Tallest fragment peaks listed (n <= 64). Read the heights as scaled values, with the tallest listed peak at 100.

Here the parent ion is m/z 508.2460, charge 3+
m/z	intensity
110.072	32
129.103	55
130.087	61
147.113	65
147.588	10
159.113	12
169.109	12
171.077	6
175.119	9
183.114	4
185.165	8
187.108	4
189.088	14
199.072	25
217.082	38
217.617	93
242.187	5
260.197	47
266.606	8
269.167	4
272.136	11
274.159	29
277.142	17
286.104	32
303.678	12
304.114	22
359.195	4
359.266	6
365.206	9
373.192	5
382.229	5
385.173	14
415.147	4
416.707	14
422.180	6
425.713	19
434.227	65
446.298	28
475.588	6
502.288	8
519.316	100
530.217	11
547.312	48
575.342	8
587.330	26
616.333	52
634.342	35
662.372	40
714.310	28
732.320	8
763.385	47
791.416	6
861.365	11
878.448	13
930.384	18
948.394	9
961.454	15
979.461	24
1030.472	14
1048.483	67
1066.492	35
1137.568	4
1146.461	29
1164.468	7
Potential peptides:
1. HRAS(ph)ISESESVLK, 99%
Modified residues: phosphorylation on S4
Chemical formula: C60H104N19O25P
Theoretical neutral mass: 1521.7188 Da
Explained intensity: 73%
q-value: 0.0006
Order taken from the database: H1-R2
Ions assigned: 147.113 -> y1+; 260.197 -> y2+; 359.266 -> y3+; 446.298 -> y4+; 575.342 -> y5+; 662.372 -> y6+; 791.416 -> y7+; 878.448 -> y8+; 147.588 -> b2++; 365.206 -> b3+; 266.606 -> b4++; 732.320 -> b6+; 861.365 -> b7+; 948.394 -> b8+; 1164.468 -> b10+; 129.103 -> y1-H2O+; 130.087 -> y1-NH3+; 242.187 -> y2-H2O+; 277.142 -> b2-NH3+; 434.227 -> b4-H3PO4+; 217.617 -> b4-H3PO4++; 547.312 -> b5-H3PO4+; 274.159 -> b5-H3PO4++; 634.342 -> b6-H3PO4+; 714.310 -> b6-H2O+; 763.385 -> b7-H3PO4+; 422.180 -> b7-H2O++; 930.384 -> b8-H2O+; 425.713 -> b8-H3PO4++; 979.461 -> b9-H3PO4+; 530.217 -> b9-H2O++; 1066.492 -> b10-H3PO4+; 1146.461 -> b10-H2O+; 475.588 -> precursor-H3PO4+++; 159.113 -> int. SV-CO; 187.108 -> int. SV; 189.088 -> int. SE-CO; 199.072 -> int. SE-H2O; 217.082 -> int. SE; 286.104 -> int. SES-H2O; 304.114 -> int. SES; 110.072 -> H immonium

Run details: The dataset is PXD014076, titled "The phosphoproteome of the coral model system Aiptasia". Species of origin: Exaiptasia diaphana. Experimental condition: material: whole anemones; extract: TiO2 phosphopeptide enrichment after high pH fractionation. Enzymatic digestion was performed using trypsin. Charge deconvolution was applied to those fragments whose charge was readable.